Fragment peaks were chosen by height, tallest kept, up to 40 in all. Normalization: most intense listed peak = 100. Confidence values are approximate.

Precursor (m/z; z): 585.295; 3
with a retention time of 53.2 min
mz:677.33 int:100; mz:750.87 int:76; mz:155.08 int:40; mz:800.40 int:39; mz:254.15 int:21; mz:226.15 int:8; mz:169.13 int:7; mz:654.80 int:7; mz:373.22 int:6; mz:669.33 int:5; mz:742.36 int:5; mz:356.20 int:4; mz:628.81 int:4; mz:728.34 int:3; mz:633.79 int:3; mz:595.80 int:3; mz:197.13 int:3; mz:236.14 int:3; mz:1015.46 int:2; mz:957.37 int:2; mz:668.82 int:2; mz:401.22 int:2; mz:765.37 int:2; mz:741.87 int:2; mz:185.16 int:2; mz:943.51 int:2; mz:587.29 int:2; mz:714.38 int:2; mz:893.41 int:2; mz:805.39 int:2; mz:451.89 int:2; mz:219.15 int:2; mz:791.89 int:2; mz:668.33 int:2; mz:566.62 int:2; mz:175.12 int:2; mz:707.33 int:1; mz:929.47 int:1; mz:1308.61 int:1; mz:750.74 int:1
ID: unknown

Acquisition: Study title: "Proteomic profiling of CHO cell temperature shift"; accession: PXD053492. The sample originates from Cricetulus griseus. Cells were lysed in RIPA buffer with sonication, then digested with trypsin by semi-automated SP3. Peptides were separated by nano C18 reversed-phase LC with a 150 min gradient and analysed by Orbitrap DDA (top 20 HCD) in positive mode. Sample conditions: strain: CHO-K1 (monoclonal antibody producing); material: cells; medium: SFM-II; treatment: temperature shift to 31 °C. Proteolysis was carried out with trypsin. Spectra from Orbitrap Eclipse, fragmentation method HCD.